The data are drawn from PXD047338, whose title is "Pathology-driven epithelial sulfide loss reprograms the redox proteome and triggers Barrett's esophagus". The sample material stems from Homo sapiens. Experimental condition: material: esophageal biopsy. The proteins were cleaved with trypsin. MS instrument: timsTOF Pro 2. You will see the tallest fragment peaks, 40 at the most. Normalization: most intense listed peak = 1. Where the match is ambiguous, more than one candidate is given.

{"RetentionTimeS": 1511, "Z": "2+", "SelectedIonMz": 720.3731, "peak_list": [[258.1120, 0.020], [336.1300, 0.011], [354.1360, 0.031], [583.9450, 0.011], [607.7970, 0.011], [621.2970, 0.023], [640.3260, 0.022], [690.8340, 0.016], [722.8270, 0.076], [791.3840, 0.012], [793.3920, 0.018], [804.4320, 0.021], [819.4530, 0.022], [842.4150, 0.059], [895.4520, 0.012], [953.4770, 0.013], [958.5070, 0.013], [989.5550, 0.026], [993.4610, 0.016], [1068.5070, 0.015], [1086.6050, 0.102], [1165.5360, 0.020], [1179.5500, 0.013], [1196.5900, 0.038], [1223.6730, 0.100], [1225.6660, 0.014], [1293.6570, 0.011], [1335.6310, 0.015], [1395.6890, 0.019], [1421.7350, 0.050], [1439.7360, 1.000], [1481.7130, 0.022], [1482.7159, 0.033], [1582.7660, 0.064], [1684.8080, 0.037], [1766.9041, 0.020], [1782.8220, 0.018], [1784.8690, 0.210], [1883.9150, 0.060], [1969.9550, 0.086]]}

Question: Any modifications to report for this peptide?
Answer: No modification to report.

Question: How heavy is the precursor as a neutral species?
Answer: Taking the proton mass 1.00728 off the m/z and then multiplying by 2 gives 1438.732 Da.

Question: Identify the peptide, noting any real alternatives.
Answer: SEHPGLSIGDTAKK
Conf.: 99%

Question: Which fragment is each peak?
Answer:
y8: 819.45
y10: 989.56
y11: 1086.61
y12: 1223.67
b3: 354.14
b6: 621.30
b10: 993.46
b12: 1165.54
b13: 1293.66
b3-H2O: 336.13
precursor: 1439.74